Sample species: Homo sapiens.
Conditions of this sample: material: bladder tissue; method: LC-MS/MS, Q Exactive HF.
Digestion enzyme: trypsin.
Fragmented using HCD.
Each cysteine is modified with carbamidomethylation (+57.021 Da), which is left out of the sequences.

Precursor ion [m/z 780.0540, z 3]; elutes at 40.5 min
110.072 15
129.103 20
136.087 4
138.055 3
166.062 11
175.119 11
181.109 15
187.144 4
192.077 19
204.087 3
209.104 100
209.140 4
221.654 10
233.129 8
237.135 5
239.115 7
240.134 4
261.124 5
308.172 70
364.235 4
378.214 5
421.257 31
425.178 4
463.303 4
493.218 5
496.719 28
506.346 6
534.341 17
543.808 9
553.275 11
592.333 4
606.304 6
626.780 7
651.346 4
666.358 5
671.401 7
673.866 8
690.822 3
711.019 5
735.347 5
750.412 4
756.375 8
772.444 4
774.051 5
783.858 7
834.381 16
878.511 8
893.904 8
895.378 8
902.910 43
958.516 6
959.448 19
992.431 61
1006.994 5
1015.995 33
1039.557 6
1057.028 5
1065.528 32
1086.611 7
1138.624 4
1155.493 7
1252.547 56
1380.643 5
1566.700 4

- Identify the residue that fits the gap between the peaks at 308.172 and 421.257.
  Peak-to-peak difference 113.085; matches leucine or isoleucine (L/I), residue mass 113.084.

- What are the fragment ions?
  209.104 = b2 | 308.172 = b3 | 992.431 = y8 | 1252.547 = y10 | 902.910 = y15²⁺ | 1015.995 = y17²⁺ | 1065.528 = y18²⁺ | 421.257 = b4 | 496.719 = y8²⁺ | 959.448 = y16²⁺ | 534.341 = b5 | 834.381 = y14²⁺ | 110.072 = H immonium | 181.109 = a2 | 175.119 = y1 | 543.808 = b10²⁺ | 233.129 = internal PY-CO | 673.866 = b12²⁺ | 893.904 = y15-H2O²⁺ | 756.375 = y19³⁺ | 895.378 = y7 | 783.858 = y13²⁺ | 1086.611 = b10 | 626.780 = y10²⁺ | 239.115 = internal HT | 671.401 = b6 | 1155.493 = y9 | 958.516 = b9 | 606.304 = y5 | 506.346 = a5 | 1380.643 = y11 | 774.051 = prec-H2O³⁺ | 493.218 = y4 | 261.124 = internal PY | 735.347 = y6 | 1006.994 = y17-H2O²⁺ | 237.135 = internal HV | 463.303 = internal HVLI | 364.235 = internal LIH | 425.178 = internal HTGE | 209.140 = internal HV-CO | 772.444 = b7 | 1566.700 = y13 | 592.333 = b11²⁺ | 690.822 = y11²⁺

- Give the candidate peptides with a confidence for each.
  AHVLIHTGEKPYPCEICGTR (secure)